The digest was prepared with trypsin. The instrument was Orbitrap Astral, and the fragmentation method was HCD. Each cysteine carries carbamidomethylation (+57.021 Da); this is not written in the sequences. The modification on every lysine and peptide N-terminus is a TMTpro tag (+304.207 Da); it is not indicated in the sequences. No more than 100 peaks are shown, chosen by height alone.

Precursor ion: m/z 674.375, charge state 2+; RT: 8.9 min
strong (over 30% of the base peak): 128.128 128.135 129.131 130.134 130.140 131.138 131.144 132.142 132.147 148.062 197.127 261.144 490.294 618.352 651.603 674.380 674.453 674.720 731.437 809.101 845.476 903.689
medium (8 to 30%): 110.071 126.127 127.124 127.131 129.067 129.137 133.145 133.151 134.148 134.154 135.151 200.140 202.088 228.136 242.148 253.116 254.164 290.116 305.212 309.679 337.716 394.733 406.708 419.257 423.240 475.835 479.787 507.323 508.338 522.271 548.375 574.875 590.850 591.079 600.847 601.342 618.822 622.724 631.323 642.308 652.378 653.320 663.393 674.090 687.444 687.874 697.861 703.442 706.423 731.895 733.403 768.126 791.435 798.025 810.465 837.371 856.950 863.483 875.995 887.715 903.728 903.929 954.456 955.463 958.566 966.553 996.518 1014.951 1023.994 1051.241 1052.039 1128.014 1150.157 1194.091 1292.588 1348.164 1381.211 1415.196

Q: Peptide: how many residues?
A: The peptide is 9 residues long.

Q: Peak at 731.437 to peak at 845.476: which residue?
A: gap=114.039; residue=asparagine (N); residue mass=114.043

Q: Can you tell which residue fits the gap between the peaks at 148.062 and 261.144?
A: Delta = 113.082; match: leucine or isoleucine (L/I) (residue mass 113.084).

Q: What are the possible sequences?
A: NAQLNIELE
Estimated confidence: secure, 99%
Other possibilities: none

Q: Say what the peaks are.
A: 126.127: reporter ion, 127.124: reporter ion, 127.131: reporter ion, 128.128: reporter ion, 128.135: reporter ion, 129.131: reporter ion, 129.137: reporter ion, 130.134: reporter ion, 130.140: reporter ion, 131.138: reporter ion, 131.144: reporter ion, 132.142: reporter ion, 132.147: reporter ion, 133.145: reporter ion, 133.151: reporter ion, 134.148: reporter ion, 134.154: reporter ion, 135.151: reporter ion, 148.062: y1, 261.144: y2, 305.212: cleaved tag, 419.257: b1, 490.294: b2, 618.352: b3, 674.380: prec^2, 703.442: a4, 731.437: b4, 845.476: b5, 958.566: b6

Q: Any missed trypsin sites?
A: No missed cleavages.